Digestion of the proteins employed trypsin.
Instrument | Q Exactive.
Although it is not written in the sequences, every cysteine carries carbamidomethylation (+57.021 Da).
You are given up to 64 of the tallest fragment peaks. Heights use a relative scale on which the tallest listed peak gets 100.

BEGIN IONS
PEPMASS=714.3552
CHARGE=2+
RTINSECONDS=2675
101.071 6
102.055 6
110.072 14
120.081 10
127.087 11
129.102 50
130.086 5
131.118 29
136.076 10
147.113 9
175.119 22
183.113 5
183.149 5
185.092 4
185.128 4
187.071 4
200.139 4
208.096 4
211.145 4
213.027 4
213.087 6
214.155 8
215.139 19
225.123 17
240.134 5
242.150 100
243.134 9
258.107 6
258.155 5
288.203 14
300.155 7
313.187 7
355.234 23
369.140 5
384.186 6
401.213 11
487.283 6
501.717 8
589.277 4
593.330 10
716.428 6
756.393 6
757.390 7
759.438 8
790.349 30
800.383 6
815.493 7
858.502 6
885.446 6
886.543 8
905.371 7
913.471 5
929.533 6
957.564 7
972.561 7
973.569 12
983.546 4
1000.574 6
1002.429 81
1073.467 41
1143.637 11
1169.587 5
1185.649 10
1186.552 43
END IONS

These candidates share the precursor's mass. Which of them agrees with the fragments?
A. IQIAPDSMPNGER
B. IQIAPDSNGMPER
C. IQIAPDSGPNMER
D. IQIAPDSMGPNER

IQIAPDSNGMPER (B). The matched b and y ions number 9 for A, 11 for B, 9 for C and 9 for D.

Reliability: 90%
Fragment annotation: 101.07 (Q immonium), 102.06 (E immonium), 175.12 (y1), 185.09 (internal PD-CO), 185.13 (internal IA), 213.09 (internal PD), 214.16 (a2), 225.12 (b2-NH3), 242.15 (b2), 313.19 (internal QIA), 355.23 (b3), 384.19 (y3-NH3), 401.21 (y3), 501.72 (y9^2+), 589.28 (y5), 790.35 (y7), 905.37 (y8), 1002.43 (y9), 1073.47 (y10), 1186.55 (y11)